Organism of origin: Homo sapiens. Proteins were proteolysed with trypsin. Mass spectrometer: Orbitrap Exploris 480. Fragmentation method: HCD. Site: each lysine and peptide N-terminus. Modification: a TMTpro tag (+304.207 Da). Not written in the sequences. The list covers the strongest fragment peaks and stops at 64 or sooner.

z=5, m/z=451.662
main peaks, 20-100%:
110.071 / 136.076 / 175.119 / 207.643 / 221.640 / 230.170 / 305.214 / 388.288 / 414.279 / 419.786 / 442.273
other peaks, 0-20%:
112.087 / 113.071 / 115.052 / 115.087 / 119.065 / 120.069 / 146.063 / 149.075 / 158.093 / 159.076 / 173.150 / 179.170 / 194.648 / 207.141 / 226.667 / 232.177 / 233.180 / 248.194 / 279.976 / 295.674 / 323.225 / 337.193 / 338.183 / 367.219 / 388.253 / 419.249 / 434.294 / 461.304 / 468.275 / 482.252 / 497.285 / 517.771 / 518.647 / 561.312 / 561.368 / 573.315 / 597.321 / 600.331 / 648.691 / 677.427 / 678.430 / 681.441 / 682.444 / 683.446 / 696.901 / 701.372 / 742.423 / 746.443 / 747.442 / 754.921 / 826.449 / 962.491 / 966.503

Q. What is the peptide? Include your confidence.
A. HMQKQQEREK - 0.99

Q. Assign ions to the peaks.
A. imm(H) at 110.071 | imm(R-NH3) at 112.087 | b1²⁺ at 221.640 | intact tag at 305.214 | a1 at 414.279 | y1-NH3 at 434.294 | b1 at 442.273 | y5²⁺ at 497.285 | y7³⁺ at 518.647 | y6²⁺ at 561.312 | b2 at 573.315 | b3 at 701.372

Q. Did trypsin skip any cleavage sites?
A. 2, located after K4 and R8.